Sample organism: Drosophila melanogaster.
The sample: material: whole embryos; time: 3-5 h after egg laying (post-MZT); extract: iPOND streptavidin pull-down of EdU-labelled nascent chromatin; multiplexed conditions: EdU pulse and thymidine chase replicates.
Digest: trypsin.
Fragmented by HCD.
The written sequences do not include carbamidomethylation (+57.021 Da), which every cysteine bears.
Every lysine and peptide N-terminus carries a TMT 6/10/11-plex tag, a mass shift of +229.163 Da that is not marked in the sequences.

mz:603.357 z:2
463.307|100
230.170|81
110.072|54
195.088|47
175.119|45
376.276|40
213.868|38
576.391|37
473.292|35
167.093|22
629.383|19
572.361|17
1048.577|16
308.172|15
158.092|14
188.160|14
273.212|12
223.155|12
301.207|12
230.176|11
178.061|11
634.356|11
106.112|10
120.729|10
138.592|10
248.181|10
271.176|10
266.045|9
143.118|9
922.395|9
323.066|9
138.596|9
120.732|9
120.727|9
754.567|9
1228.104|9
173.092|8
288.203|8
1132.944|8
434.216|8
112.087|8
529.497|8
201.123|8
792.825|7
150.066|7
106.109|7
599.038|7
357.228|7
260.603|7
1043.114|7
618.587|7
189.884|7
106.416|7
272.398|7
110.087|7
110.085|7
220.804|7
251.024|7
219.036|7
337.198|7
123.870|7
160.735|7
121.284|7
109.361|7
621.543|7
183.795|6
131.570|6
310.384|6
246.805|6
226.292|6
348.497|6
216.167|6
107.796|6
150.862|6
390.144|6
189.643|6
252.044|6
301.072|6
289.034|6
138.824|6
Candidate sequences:
#1 ATAVGTTSLR (confidence 99%)
Elemental formula: C48[13C]4H93N14[15N]O17 | Calculated monoisotopic mass: 1204.6978 Da | Matched intensity: 26% | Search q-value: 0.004 | From protein: Nuclear pore membrane glycoprotein 210 (Gp210, A1Z6H7) | Order not fixed by the main ion series: T2-A3, T6-S8
Interpreted peaks:
230.170 cleaved tag
175.119 y1
473.292 b3
629.383 b5
572.361 b4
158.092 y1-NH3
273.212 a1
301.207 b1
634.356 y6
271.176 y2-NH3
288.203 y2
112.087 Imm-R-NH3
357.228 y3-H2O